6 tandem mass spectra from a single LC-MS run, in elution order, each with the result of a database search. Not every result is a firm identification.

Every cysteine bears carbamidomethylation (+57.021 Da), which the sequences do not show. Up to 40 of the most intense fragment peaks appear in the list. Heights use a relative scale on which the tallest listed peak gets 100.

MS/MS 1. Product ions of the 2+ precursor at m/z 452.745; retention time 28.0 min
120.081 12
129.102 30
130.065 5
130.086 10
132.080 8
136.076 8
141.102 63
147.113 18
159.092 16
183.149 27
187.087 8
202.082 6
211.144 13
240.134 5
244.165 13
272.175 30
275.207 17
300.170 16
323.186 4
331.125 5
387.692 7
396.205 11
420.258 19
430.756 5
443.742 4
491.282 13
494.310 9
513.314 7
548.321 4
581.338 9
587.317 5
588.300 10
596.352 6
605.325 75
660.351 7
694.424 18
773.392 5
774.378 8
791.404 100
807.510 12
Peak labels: y1-H2O at 129.102, y1-NH3 at 130.086, y1 at 147.113, immonium W at 159.092, int NS at 202.082, a2 at 272.175, y2 at 275.207, b2 at 300.170, int NSE at 331.125, y6-NH3²⁺ at 387.692, y6²⁺ at 396.205, prec-H2O²⁺ at 443.742, y4 at 491.282, y5-H2O at 587.317, y5-NH3 at 588.300, y5 at 605.325, y6-H2O at 773.392, y6-NH3 at 774.378, y6 at 791.404
Proposed peptide: IWNSEKK (high, 99%)
Modifications: none; Bond coverage: 5 of 6; Precursor neutral mass: 903.475 Da; Order not shown by the fragments: S4-E5

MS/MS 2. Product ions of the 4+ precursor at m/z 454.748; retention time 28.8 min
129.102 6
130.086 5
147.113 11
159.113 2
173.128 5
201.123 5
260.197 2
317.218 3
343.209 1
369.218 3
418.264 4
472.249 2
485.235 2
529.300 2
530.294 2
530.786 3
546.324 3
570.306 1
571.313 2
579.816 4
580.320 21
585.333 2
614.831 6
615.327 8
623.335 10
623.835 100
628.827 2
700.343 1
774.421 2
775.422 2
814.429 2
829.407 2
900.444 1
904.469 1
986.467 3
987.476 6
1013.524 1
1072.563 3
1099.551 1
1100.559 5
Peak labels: y1-H2O at 129.102, y1-NH3 at 130.086, y1 at 147.113, y3²⁺ at 159.113, y2 at 260.197, y3 at 317.218
Proposed peptide: ASCTLHCSILRAKGLK with an M+1 precursor (very low, 15%); or LSTVVDADEIIVLDQGK with an M+1 precursor (very low, 10%); or anything else (medium, 75%)
Precursor neutral mass: 1814.963 Da (M+1 peak)

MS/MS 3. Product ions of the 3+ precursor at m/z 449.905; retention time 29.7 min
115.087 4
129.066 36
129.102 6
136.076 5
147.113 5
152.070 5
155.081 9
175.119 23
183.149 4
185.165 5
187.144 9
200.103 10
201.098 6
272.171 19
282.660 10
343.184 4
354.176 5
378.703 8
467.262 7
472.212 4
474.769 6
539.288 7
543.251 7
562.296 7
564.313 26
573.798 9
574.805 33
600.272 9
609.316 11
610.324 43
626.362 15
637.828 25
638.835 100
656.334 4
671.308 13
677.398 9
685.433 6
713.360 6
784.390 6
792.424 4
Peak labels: nothing assigned
Proposed peptide: not identified
Precursor neutral mass: 1346.693 Da

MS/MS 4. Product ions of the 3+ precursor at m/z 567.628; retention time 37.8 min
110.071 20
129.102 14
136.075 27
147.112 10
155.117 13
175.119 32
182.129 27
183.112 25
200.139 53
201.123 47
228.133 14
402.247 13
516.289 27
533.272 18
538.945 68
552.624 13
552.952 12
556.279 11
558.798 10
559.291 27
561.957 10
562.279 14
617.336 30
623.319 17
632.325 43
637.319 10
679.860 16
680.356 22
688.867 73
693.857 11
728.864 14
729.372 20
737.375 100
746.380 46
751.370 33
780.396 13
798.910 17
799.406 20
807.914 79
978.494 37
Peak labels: immonium Y at 136.075, y1 at 175.119, a2 at 200.139, b2 at 228.133, y3 at 402.247, y4 at 516.289, y9²⁺ at 558.798, prec-NH3³⁺ at 561.957, y5 at 617.336, y10²⁺ at 623.319, y11²⁺ at 679.860, y11²⁺ M+1 at 680.356, y12-NH3²⁺ at 728.864, y12-NH3²⁺ M+1 at 729.372, y12²⁺ at 737.375, y6 at 780.396
Proposed peptide: NLDIERPT(-h2o)YTNLNR (low, 50%); or NLD(-h2o)IERPTYTNLNR (very low, 30%); or anything else (very low, 20%)
Precursor neutral mass: 1699.862 Da

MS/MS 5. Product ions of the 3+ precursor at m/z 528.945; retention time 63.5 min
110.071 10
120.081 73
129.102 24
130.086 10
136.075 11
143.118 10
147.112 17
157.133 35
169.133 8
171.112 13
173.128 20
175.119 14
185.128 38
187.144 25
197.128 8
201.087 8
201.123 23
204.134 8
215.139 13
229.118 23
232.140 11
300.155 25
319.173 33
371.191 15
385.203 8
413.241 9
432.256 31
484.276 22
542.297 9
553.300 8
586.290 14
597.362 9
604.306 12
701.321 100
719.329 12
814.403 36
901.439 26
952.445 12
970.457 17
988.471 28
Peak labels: int AV-CO at 143.118, a2 at 157.133, int AV at 171.112, int LS-CO at 173.128, y1 at 175.119, b2 at 185.128, int EA at 201.087, int LS at 201.123, int VE at 229.118, y2 at 232.140, int AVE at 300.155, y3 at 319.173, int AVEA at 371.191, b4 at 413.241, y4 at 432.256, b5 at 484.276, y6-H2O at 586.290, b6 at 597.362, y6 at 604.306, y7 at 701.321, y8 at 814.403, y9 at 901.439, y10-H2O at 970.457, y10 at 988.471
Proposed peptide: LAVEALSSLD(-h2o)GDLSGR (low, 45%); or LAVEALSSLDGD(-h2o)LSGR (low, 40%); or anything else (very low, 15%)
Taxon: Mus musculus; Precursor neutral mass: 1583.813 Da

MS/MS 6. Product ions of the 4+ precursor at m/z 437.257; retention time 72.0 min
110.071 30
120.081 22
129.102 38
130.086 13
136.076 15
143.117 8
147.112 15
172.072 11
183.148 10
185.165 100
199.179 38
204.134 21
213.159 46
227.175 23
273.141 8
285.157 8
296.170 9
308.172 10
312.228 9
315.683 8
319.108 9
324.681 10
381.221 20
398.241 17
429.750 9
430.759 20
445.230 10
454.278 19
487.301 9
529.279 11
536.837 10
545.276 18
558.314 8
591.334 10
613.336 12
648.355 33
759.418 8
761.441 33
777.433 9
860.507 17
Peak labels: nothing assigned
Proposed peptide: unidentified
Precursor neutral mass: 1744.999 Da

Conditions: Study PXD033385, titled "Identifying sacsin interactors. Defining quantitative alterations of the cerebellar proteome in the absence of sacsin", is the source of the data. Organisms in this study: Homo sapiens and Mus musculus. Mouse cerebellum lysed in 8 M urea, in-solution trypsin digestion, label-free nLC-ESI-MS/MS on Orbitrap Exploris 480; sacsin immunoprecipitation eluates from differentiated SH-SY5Y cells analysed on Q Exactive HF. Experimental condition: strain: C57BL/6; material: cerebellum; genotype: wild type; extract: whole tissue lysate (8 M urea); method: Orbitrap Exploris 480. The proteins had been digested by trypsin. Fragmentation type: HCD.